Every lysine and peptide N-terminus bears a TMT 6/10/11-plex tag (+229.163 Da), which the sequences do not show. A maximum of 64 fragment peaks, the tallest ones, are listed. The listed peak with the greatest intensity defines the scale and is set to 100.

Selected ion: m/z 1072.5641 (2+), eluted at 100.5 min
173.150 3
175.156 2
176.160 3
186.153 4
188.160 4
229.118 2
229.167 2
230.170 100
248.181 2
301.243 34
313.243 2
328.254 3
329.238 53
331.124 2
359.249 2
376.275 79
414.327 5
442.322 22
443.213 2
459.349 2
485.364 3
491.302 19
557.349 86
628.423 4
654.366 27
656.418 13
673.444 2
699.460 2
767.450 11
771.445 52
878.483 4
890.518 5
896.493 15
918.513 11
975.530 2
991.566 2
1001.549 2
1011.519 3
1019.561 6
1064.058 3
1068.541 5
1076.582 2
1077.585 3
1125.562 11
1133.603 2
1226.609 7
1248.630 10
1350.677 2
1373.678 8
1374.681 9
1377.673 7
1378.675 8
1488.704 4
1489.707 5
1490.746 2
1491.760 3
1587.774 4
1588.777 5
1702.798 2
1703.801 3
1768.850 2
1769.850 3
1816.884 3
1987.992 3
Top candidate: VIDVDFTGGDEIYDK, 0.99
PTMs: only the fixed ones | Molecular formula: C91[13C]8H152N18[15N]2O32 | Calculated mass: 2143.1091 Da | Bonds covered: 14 of 14 | Protein: RH59310p (spidey, Q9W3N1) | Taxon: Drosophila melanogaster | Observed mass: 2143.114 Da | Order not fixed by the main ion series: none
Annotated peaks: 229.118 = internal ID, 230.170 = whole tag, 301.243 = a1, 329.238 = b1, 331.124 = internal TGGD, 359.249 = y1-NH3, 376.275 = y1, 414.327 = a2, 442.322 = b2, 443.213 = internal IDVD, 491.302 = y2, 557.349 = b3, 628.423 = a4, 654.366 = y3, 656.418 = b4, 767.450 = y4, 771.445 = b5, 878.483 = y5-H2O, 890.518 = a6, 896.493 = y5, 918.513 = b6, 991.566 = a7, 1001.549 = b7-H2O, 1011.519 = y6, 1019.561 = b7, 1068.541 = y7, 1076.582 = b8, 1077.585 = b8 isotope, 1125.562 = y8, 1133.603 = b9, 1226.609 = y9, 1248.630 = b10, 1373.678 = y10, 1374.681 = y10 isotope, 1377.673 = b11, 1378.675 = b11 isotope, 1488.704 = y11, 1489.707 = y11 isotope, 1490.746 = b12, 1491.760 = b12 isotope, 1587.774 = y12, 1588.777 = y12 isotope, 1702.798 = y13, 1703.801 = y13 isotope, 1768.850 = b14, 1769.850 = b14 isotope

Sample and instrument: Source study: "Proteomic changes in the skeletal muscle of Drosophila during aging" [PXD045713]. Sample species: Drosophila melanogaster. Experimental condition: run type: fraction series; strain: w1118; material: thorax (skeletal muscle), male; mixed conditions: age 1 week and 8 weeks; fraction: 12. Proteins were digested with trypsin. Peptides were fragmented with HCD and the spectra were recorded on Orbitrap Fusion.